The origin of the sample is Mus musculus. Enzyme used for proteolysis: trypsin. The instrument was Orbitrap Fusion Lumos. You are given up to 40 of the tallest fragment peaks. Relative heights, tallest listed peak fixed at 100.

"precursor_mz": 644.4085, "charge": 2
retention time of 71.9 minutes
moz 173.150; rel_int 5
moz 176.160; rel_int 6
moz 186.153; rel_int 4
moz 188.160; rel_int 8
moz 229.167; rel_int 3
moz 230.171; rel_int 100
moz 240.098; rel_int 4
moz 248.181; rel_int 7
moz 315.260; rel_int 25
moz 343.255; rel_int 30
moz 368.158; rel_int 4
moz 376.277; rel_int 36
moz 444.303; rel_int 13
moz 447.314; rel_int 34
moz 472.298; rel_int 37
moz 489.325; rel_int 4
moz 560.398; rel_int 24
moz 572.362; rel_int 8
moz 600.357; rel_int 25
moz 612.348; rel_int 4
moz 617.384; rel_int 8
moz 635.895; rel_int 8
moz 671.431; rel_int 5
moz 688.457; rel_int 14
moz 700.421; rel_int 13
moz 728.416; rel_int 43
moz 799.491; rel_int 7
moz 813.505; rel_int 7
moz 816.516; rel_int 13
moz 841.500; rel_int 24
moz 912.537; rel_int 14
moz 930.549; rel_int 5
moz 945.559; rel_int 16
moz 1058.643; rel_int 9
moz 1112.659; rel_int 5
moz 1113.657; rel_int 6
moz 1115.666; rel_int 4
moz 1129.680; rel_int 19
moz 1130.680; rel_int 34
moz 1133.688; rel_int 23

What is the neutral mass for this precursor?
Computed: 1286.802 Da. Method: (m/z − 1.00728) × 2.

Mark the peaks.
{"376.277": "y1+ +K[+229.1629]", "447.314": "y2+ +A", "560.398": "y3+ +L", "688.457": "y4+ +Q", "816.516": "y5+ +Q", "945.559": "y6+ +E", "343.255": "b1+ +[+229.1629]-L", "472.298": "b2+ +E", "600.357": "b3+ +Q", "728.416": "b4+ +Q", "841.500": "b5+ +L", "912.537": "b6+ +A", "671.431": "y4-NH3+", "799.491": "y5-NH3+", "315.260": "a1+", "444.303": "a2+", "572.362": "a3+", "700.421": "a4+", "813.505": "a5+", "635.895": "prec-NH3++", "230.171": "cleaved tag"}

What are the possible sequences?
#1 [+229.1629]-LEQQLAK[+229.1629] [0.99]

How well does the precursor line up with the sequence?
Calculated m/z 644.4055 implies an error of +4.7 ppm.